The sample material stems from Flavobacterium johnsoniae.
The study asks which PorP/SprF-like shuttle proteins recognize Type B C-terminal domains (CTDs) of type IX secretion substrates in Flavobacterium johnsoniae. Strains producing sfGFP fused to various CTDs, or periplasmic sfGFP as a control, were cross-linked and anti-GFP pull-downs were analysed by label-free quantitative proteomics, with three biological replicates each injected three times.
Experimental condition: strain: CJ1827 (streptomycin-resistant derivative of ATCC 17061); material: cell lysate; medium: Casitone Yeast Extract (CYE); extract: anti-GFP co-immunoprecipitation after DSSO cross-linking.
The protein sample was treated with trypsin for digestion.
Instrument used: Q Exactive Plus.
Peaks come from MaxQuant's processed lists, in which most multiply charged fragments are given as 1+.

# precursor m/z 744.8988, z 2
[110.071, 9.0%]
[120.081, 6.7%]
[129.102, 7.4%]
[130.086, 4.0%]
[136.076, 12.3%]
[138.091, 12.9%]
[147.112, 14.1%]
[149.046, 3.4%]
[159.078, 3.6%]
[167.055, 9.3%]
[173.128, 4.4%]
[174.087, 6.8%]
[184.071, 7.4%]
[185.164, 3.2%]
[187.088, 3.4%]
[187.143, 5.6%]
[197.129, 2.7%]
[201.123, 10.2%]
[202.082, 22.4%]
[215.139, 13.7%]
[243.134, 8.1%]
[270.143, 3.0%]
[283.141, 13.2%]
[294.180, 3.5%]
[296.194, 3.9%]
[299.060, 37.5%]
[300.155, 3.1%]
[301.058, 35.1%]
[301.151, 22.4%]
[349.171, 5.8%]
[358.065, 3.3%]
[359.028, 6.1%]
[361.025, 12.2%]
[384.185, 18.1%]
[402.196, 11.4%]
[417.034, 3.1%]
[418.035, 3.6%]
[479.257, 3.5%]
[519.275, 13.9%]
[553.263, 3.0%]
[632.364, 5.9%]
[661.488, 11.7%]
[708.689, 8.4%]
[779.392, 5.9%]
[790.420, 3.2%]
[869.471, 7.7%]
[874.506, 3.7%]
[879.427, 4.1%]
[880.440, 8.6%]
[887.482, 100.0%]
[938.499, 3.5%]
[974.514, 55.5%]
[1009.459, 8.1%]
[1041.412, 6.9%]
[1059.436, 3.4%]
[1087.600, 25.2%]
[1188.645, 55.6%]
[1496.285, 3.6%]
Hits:
#1 NSVTLSPGTLGLSDK [99%]
Modified residues: none
Formula: C63H109N17O24
Theoretical neutral mass: 1487.7831 Da
Matched intensity: 63%
Backbone bonds with an ion: 10 of 14
Protein match: Endothelin-converting enzyme/putative endopeptidase (SAMN05444388_108136, A0A1M5RHI3)
Residues: 185-199
Protein's organism: Flavobacterium johnsoniae
Measured neutral mass: 1487.783 Da
Order not shown by the fragments: N1-S2, G8-T9, G11-L12, S13-D14
Peak labels:
- 887.482: y9
- 1188.645: y12
- 974.514: y10
- 1087.600: y11
- 202.082: b2
- 301.151: b3
- 384.185: b4-H2O
- 147.112: y1
- 519.275: y5
- 215.139: internal TL
- 283.141: b3-H2O
- 402.196: b4
- 201.123: internal VT
- 869.471: y9-H2O
- 184.071: b2-H2O
- 129.102: y1-H2O
- 174.087: a2
- 632.364: y6
- 349.171: y3
- 187.143: internal TL-CO
- 173.128: internal VT-CO
- 130.086: y1-NH3
- 159.078: internal GT
- 790.420: y8
- 197.129: internal TL-H2O